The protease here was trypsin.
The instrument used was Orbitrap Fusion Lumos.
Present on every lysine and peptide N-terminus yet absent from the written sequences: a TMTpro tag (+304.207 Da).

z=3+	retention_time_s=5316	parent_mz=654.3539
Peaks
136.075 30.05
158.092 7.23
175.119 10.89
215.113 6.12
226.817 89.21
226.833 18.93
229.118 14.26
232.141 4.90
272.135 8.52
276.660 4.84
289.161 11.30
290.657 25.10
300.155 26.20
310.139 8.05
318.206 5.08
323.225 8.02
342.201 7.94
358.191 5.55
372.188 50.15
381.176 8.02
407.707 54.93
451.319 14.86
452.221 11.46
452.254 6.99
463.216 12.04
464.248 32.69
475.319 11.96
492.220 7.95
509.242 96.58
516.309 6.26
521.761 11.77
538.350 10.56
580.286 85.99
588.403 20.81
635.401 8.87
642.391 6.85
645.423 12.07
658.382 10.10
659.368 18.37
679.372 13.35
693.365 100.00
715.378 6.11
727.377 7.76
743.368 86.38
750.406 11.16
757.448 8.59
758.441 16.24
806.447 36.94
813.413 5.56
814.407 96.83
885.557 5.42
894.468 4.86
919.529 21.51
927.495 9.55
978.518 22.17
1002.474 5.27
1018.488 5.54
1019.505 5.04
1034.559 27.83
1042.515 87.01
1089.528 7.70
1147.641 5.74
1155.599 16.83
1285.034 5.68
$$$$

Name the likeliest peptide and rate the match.
#1 M[Oxidation]GAYAIDLLLAGYGGR (99%)

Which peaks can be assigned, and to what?
m/z 136.075: imm(Y)
m/z 158.092: y1-NH3
m/z 175.119: y1
m/z 215.113: y2-NH3
m/z 229.118: int ID
m/z 232.141: y2
m/z 272.135: y3-NH3
m/z 289.161: y3
m/z 300.155: int AID
m/z 342.201: int IDL
m/z 452.221: y4
m/z 452.254: b1
m/z 463.216: int YAID
m/z 492.220: y5-NH3
m/z 509.242: y5
m/z 516.309: b3-CH4SO
m/z 580.286: y6
m/z 679.372: b4-CH4SO
m/z 693.365: y7
m/z 715.378: a4
m/z 743.368: b4
m/z 750.406: b5-CH4SO
m/z 806.447: y8
m/z 814.407: b5
m/z 919.529: y9
m/z 927.495: b6
m/z 978.518: b7-CH4SO
m/z 1034.559: y10
m/z 1042.515: b7
m/z 1147.641: y11
m/z 1155.599: b8